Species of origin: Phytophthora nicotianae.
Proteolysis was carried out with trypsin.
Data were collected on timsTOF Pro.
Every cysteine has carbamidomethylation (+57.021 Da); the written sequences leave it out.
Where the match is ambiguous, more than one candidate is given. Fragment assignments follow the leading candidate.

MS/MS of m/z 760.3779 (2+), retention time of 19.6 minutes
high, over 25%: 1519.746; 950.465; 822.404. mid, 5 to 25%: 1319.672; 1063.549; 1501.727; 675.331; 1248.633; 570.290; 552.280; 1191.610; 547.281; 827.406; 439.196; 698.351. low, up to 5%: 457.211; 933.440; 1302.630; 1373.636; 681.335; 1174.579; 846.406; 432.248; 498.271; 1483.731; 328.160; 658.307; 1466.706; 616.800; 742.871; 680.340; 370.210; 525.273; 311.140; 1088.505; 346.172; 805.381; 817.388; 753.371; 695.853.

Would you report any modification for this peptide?
Modifications to report: none.

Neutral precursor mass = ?
It comes to 1518.741 Da, via (m/z − 1.00728) × 2.

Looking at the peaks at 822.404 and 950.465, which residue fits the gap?
The separation is 128.061, consistent with glutamine (Q) at residue mass 128.059.

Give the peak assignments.
432.248	y4
547.281	y5 +D
675.331	y6 +Q
822.404	y7 +F
950.465	y8 +Q
1063.549	y9 +L
1191.610	y10 +Q
1248.633	y11 +G
1319.672	y12 +A
695.853	y13^2+ +A
457.211	b5
570.290	b6 +L
698.351	b7 +Q
1088.505	b10 +FQD
1373.636	b13 +EGV
658.307	y6-17
805.381	y7-17
933.440	y8-17
1174.579	y10-17
1302.630	y12-17
311.140	b4-18
439.196	b5-18
552.280	b6-18
680.340	b7-18
681.335	b7-17
827.406	b8-18
1519.746	precursor
370.210	internal QLQ

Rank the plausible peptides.
1. EAAGQLQFQDEGVK (firm)